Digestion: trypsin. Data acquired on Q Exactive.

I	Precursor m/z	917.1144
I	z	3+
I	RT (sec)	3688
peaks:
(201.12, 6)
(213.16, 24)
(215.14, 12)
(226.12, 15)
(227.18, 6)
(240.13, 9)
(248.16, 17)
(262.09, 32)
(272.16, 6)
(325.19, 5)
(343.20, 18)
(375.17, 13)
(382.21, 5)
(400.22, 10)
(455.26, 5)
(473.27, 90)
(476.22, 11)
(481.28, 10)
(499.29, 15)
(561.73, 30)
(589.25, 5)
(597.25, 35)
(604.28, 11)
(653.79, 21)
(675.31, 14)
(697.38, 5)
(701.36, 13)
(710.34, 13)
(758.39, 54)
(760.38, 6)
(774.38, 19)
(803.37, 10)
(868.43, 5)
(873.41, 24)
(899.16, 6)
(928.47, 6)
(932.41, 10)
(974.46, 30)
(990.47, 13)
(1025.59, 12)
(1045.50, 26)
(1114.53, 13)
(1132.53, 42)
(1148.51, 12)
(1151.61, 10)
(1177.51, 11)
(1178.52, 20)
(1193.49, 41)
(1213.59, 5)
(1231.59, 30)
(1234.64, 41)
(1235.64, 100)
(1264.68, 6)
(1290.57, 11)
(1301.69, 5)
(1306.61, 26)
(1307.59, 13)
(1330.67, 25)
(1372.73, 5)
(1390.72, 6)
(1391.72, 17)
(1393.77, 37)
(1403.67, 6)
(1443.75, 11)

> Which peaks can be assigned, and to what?
213.16 int(LV)
215.14 int(IT)
226.12 int(PQ)
227.18 int(IL)
248.16 y2+
262.09 b2+
272.16 int(ITG)
343.20 int(ITGA)
375.17 b3+
455.26 y4-H2O+
473.27 y4+
476.22 b4+
604.28 b6+
675.31 b7+
701.36 y6+
758.39 y7+
803.37 b8+
873.41 y8+
974.46 y9+
1045.50 y10+
1114.53 y11-H2O+
1132.53 y11+
1193.49 b12+
1213.59 y12-H2O+
1231.59 y12+
1330.67 y13+
1443.75 y14+

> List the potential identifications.
NM(+15.99)ITGAAQM(+15.99)DGAILVVSATDGPMPQTK
Confidence: near certain, 99%
Other contenders: none found

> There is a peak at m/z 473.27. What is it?
m/z 473.27 is labelled y4+, which refers to the last 4 residues (PQTK), charge 1+.

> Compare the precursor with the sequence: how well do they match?
m/z (calc) = 917.1117; error = +3.0 ppm.

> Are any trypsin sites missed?
The peptide contains none.